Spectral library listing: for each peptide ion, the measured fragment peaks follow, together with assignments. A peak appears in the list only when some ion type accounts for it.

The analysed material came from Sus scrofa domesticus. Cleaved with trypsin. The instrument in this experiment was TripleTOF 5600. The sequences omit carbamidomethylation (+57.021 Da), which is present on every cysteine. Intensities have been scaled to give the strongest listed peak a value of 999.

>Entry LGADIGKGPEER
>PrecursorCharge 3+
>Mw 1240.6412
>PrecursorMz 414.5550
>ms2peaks
171.112:237 [b2]
304.161:211 [y2]
357.181:211 [b4]
386.698:176 [y7^2+]
443.246:211 [y8^2+]
530.252:213 [y4]
564.791:623 [y11^2+]
587.276:999 [y5]
772.401:695 [y7]
885.486:70 [y8]
Confidence: 99%

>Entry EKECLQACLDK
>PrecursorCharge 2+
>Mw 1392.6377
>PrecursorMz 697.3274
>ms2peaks
240.138:259 [b2-18]
262.139:172 [y2]
375.225:216 [y3]
387.186:216 [b3]
535.250:216 [y4]
606.287:304 [y5]
632.800:129 [y10^2+]
688.321:720 [prec-18^2+]
830.392:110 [y7-17]
847.426:129 [y7]
859.387:86 [b7]
1001.407:172 [b8-18]
1007.475:511 [y8]
1118.484:43 [y9-18]
1132.508:129 [b9]
1136.505:999 [y9]
1247.538:129 [b10]
Confidence: 99%

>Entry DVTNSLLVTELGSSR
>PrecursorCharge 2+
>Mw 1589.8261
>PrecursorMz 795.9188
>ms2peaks
187.107:90 [a2]
201.124:53 [int. VT]
215.103:77 [b2]
303.132:55 [int. TNS]
315.167:53 [int. VTN]
316.149:33 [b3]
349.185:46 [y3]
406.200:107 [y4]
412.187:49 [b4-18]
416.216:48 [y8-17^2+]
499.218:103 [b5-18]
517.228:86 [b5]
519.291:129 [y5]
529.297:35 [y10-17^2+]
612.297:108 [b6-18]
613.284:37 [b6-17]
630.308:96 [b6]
648.333:121 [y6]
725.378:70 [b7-18]
726.372:81 [b7-17]
731.367:29 [y7-18]
743.402:97 [b7]
749.378:647 [y7]
825.427:29 [b8-17]
830.431:33 [y8-18]
842.465:46 [b8]
848.446:903 [y8]
943.530:38 [y9-18]
961.530:999 [y9]
1074.619:322 [y10]
1161.645:313 [y11]
1258.674:33 [y12-17]
1275.691:194 [y12]
1376.725:112 [y13]
Confidence: 99%

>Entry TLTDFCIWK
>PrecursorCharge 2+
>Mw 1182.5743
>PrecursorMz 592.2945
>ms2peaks
147.111:65 [y1]
187.143:348 [a2]
215.138:130 [b2]
333.197:130 [y2]
583.288:227 [prec-18^2+]
753.374:97 [y5]
969.446:999 [y7]
1082.517:65 [y8]
Confidence: 95%

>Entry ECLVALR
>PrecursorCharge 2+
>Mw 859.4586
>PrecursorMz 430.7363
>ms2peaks
175.118:102 [y1]
272.071:384 [b2-18]
288.204:146 [y2]
290.081:172 [b2]
342.208:39 [y3-17]
359.241:976 [y3]
366.222:39 [y6^2+]
385.155:405 [b3-18]
403.168:50 [b3]
421.738:50 [prec-18^2+]
458.308:820 [y4]
484.221:270 [b4-18]
555.262:71 [b5-18]
571.391:999 [y5]
668.344:28 [b6-18]
731.419:98 [y6]
Confidence: 99%